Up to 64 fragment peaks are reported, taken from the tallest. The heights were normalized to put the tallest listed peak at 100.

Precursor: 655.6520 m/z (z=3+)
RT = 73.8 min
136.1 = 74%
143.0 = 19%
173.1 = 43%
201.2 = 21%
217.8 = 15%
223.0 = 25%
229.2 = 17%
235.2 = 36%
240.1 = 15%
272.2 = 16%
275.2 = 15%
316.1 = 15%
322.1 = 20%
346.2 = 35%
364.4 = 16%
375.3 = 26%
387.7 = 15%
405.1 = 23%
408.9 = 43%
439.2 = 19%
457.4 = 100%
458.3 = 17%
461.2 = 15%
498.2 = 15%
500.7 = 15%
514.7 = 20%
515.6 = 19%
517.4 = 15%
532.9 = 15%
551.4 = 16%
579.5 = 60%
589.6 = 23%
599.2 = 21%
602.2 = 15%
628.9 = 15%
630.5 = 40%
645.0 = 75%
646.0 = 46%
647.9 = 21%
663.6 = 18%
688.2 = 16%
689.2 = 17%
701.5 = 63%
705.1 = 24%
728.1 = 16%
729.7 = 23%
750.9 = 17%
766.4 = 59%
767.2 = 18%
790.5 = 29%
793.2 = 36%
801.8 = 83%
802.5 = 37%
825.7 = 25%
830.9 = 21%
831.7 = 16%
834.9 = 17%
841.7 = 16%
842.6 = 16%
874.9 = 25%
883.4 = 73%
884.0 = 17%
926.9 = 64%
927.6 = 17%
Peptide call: LSYAEIMEDAPDLGRER
Chance of being right: 0.99
Lower-ranked matches: n/a
PTMs: none
Molecular formula: C83H133N23O30S
Calculated monoisotopic mass: 1963.9309 Da
Mass error: +1.6 ppm
Intensity explained: 43%
Bonds covered: 11 of 16
Protein match: Flagellar FlaF family protein (Mchl_0697, B7KZ88)
Order not fixed by the main ion series: A4-E5, P11-D12, G14-R17
Interpreted peaks:
136.1 = 74% imm Y
143.0 = 19% ?
173.1 = 43% a2
201.2 = 21% b2
217.8 = 15% ?
223.0 = 25% ?
229.2 = 17% ?
235.2 = 36% ?
240.1 = 15% ?
272.2 = 16% ?
275.2 = 15% ?
316.1 = 15% ?
322.1 = 20% ?
346.2 = 35% b3-H2O
364.4 = 16% ?
375.3 = 26% ?
387.7 = 15% ?
405.1 = 23% ?
408.9 = 43% ?
439.2 = 19% ?
457.4 = 100% y8(2+)
458.3 = 17% ?
461.2 = 15% ?
498.2 = 15% ?
500.7 = 15% ?
514.7 = 20% y9(2+)
515.6 = 19% ?
517.4 = 15% y4
532.9 = 15% ?
551.4 = 16% ?
579.5 = 60% y10(2+)
589.6 = 23% ?
599.2 = 21% ?
602.2 = 15% ?
628.9 = 15% ?
630.5 = 40% y5
645.0 = 75% y11(2+)
646.0 = 46% ?
647.9 = 21% ?
663.6 = 18% ?
688.2 = 16% ?
689.2 = 17% ?
701.5 = 63% y12(2+)
705.1 = 24% ?
728.1 = 16% ?
729.7 = 23% ?
750.9 = 17% ?
766.4 = 59% ?
767.2 = 18% ?
790.5 = 29% ?
793.2 = 36% ?
801.8 = 83% y14(2+)
802.5 = 37% ?
825.7 = 25% ?
830.9 = 21% ?
831.7 = 16% ?
834.9 = 17% ?
841.7 = 16% ?
842.6 = 16% y7
874.9 = 25% ?
883.4 = 73% y15(2+)
884.0 = 17% ?
926.9 = 64% y16(2+)
927.6 = 17% ?

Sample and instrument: Sample from Methylorubrum extorquens PA1. Recorded for this sample: strain: PA1; material: bacterial cells. Proteolytic enzyme: trypsin. These are HCD spectra acquired on Orbitrap Fusion. Expect fragment mass errors of up to 0.5 m/z.